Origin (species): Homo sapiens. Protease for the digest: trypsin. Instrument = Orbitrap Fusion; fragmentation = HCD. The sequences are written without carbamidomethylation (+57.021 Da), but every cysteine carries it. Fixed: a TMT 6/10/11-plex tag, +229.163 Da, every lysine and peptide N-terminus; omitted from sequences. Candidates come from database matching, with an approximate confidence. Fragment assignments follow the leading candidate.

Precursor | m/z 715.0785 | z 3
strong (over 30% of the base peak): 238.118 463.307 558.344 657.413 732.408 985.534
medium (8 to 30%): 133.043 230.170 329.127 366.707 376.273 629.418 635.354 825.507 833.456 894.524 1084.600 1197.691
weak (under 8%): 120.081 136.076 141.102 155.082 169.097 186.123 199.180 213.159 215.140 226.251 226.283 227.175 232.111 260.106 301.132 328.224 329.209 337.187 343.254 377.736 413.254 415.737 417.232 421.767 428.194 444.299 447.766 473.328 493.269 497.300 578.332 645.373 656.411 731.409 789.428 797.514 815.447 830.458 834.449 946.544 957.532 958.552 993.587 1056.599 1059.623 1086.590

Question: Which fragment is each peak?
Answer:
  376.27 y1
  463.31 y2
  578.33 y3
  635.35 y4
  732.41 y5
  366.71 y5++
  833.46 y6
  417.23 y6++
  946.54 y7
  1059.62 y8
  343.25 b1
  444.30 b2
  558.34 b3
  657.41 b4
  825.51 b6
  985.53 b7
  1084.60 b8
  1197.69 b9
  815.45 y6-H2O
  629.42 a4
  957.53 a7
  141.10 internal PA-CO
  155.08 internal PG
  169.10 internal PA
  199.18 internal LI-CO
  213.16 internal VL
  215.14 internal IT
  227.18 internal LI
  232.11 internal CV-CO
  260.11 internal CV
  328.22 internal LIT
  329.13 internal PAC
  428.19 internal VPAC
  133.04 imm(C(cam))
  230.17 whole tag

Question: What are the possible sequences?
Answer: LTNVPACVLITPGDSK
Confidence in the match: 99%